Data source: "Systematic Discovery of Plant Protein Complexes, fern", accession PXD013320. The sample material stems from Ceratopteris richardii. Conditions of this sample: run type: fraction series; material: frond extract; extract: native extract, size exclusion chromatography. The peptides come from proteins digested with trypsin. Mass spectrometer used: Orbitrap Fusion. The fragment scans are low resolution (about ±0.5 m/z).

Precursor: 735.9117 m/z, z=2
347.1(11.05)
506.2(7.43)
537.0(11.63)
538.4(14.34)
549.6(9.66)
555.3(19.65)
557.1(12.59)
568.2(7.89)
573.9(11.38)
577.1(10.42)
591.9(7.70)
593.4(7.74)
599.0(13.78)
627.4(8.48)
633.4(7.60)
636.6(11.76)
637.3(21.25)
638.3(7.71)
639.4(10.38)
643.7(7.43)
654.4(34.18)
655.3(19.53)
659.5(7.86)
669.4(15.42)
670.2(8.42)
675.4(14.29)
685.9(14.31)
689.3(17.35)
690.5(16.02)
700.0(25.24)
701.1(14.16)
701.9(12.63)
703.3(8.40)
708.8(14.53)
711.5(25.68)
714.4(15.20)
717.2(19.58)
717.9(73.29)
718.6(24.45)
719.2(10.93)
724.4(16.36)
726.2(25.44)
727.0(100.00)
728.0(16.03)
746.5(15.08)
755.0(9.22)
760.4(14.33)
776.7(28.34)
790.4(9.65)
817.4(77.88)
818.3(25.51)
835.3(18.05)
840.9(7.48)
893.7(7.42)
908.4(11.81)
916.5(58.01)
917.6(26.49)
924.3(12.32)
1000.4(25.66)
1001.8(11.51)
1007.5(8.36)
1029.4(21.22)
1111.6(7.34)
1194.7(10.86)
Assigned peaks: 347.1 (y3); 689.3 (y6); 760.4 (y7); 817.4 (y8); 916.5 (y9); 555.3 (b5); 654.4 (b6); 711.5 (b7); 538.4 (b5-NH3); 637.3 (b6-NH3); 727.0 (precursor-H2O²⁺); 638.3 (b6-NH3+i); 818.3 (y8+i); 917.6 (y9+i)
Best hit: VVDQLVGADVQSLK (confidence 0.99)
Mods: none
Elemental formula: C64H111N17O22
Precursor error: -0.1 ppm
Matched intensity: 39%
Cleavages seen: 5 of 13
Precursor neutral mass: 1469.809 Da
Stretches of unproven order: V1-L5, D9-Q11, S12-K14